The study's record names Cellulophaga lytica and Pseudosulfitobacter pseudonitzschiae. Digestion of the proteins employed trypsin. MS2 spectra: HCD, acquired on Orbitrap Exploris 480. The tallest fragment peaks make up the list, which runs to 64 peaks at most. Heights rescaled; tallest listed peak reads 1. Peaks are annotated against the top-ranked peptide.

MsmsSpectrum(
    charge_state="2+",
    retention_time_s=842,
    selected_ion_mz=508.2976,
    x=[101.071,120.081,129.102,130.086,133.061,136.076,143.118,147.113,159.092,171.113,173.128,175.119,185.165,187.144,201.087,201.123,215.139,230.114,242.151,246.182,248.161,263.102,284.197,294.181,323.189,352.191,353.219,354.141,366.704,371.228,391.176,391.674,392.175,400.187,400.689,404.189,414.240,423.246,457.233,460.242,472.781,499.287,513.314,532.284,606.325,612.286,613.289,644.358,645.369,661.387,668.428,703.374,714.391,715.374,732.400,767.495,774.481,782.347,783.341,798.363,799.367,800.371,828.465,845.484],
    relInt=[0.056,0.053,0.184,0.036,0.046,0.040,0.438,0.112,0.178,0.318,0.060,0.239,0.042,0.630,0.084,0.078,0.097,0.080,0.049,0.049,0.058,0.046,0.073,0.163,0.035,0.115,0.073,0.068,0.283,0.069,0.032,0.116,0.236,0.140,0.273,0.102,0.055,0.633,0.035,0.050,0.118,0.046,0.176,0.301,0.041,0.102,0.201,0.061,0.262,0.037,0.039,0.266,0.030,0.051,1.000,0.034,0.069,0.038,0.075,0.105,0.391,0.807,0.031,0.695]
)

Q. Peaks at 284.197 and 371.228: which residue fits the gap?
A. Gap: 87.031 | Match: serine (S) | Residue mass: 87.032

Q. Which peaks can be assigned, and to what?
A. 175.119 = y1 | 404.189 = y3 | 532.284 = y4 | 645.369 = y5 | 323.189 = y5++ | 732.400 = y6 | 366.704 = y6++ | 845.484 = y7 | 423.246 = y7++ | 472.781 = y8++ | 171.113 = b2 | 284.197 = b3 | 371.228 = b4 | 714.391 = y6-H2O | 715.374 = y6-NH3 | 828.465 = y7-NH3 | 414.240 = y7-H2O++ | 353.219 = b4-H2O | 143.118 = a2 | 173.128 = IS-CO internal | 201.123 = IS internal

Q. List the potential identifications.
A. AVISLKNDR
Match probability: 99%
Next best: nothing close

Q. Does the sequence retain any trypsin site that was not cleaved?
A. Missed sites: 1, after K6.

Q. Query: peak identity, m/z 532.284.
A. The peak at m/z 532.284 is assigned to y4, which represents the last 4 residues (KNDR), charge 1+.